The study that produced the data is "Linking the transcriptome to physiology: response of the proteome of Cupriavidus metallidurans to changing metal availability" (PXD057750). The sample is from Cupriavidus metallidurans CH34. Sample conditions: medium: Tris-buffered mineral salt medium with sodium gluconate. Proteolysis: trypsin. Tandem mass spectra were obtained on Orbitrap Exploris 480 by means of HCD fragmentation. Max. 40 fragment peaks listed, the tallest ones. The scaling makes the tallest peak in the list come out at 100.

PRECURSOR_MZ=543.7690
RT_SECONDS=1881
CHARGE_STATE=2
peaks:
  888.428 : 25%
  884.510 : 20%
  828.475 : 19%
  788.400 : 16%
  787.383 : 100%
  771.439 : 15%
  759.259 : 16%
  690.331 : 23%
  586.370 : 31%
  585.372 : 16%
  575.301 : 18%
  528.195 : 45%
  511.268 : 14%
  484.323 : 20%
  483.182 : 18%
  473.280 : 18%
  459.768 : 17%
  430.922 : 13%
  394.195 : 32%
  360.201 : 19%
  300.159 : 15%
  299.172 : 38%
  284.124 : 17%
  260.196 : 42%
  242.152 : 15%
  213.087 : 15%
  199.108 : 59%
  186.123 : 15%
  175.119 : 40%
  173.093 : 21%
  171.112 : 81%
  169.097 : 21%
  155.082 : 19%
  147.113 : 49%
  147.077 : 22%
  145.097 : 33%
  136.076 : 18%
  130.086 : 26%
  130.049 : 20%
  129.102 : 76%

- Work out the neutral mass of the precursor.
  Neutral mass = 2 × (m/z − 1.00728) = 1085.523 Da.

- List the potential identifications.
  TPTPDAEDIK
ID confidence: confident
Not ruled out: -

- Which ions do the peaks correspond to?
  147.113,y1
260.196,y2
575.301,y5
690.331,y6
787.383,y7
394.195,y7^2
888.428,y8
199.108,b2
300.159,b3
129.102,y1-18
130.086,y1-17
171.112,a2
213.087,PD internal
284.124,PDA internal
528.195,PDAED internal

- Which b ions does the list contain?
  b2 and b3.